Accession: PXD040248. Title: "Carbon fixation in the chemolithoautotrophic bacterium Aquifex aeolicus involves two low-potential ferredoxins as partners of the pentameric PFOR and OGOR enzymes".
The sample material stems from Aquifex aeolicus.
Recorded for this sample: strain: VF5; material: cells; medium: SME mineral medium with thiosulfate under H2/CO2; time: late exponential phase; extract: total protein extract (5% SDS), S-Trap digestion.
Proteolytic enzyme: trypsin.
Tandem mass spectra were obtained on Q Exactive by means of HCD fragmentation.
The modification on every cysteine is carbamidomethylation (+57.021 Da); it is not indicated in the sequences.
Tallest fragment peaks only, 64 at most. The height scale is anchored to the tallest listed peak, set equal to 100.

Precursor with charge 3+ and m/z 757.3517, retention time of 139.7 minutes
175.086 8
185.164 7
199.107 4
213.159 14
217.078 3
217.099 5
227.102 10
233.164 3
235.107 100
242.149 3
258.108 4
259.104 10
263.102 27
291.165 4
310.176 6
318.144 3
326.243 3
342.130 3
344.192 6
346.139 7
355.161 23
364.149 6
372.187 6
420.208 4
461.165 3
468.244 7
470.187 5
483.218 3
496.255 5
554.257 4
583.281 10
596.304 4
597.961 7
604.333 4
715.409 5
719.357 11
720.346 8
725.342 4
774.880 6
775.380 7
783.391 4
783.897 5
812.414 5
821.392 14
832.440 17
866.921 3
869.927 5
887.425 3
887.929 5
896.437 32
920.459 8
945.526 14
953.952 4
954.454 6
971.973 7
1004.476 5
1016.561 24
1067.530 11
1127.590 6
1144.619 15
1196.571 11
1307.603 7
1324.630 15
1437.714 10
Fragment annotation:
- 199.107: int(PE-CO)
- 227.102: int(PE)
- 235.107: a2+
- 242.149: int(QI)
- 258.108: int(EQ)
- 263.102: b2+
- 310.176: y2+
- 342.130: int(DPE)
- 346.139: b3-H2O+
- 355.161: int(PEQ)
- 364.149: b3+
- 461.165: b4-H2O+
- 468.244: int(PEQI)
- 470.187: int(DPEQ)
- 496.255: y3+
- 583.281: y4+
- 596.304: int(PEQIQ)
- 719.357: y11++
- 720.346: y5+
- 725.342: int(PEQIQE)
- 774.880: y12-NH3++
- 775.380: y12-NH3++ iso1
- 783.391: y12++
- 783.897: y12++ iso1
- 821.392: y6+
- 887.425: y14-H2O++
- 887.929: y14-NH3++
- 896.437: y14++
- 920.459: y7+
- 953.952: y15++
- 954.454: y15++ iso1
- 1004.476: y16++
- 1067.530: y8+
- 1196.571: y9+
- 1307.603: y10-NH3+
- 1324.630: y10+
- 1437.714: y11+
Proposed sequence: DFTDPEQIQEFVTHSWYK
Est. probability: 99%
Explained intensity: 68%
Bond coverage: 14 of 17
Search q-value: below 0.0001
Neutral mass: 2269.033 Da
Order not shown by the fragments: D1-F2, P5-E6, Y17-K18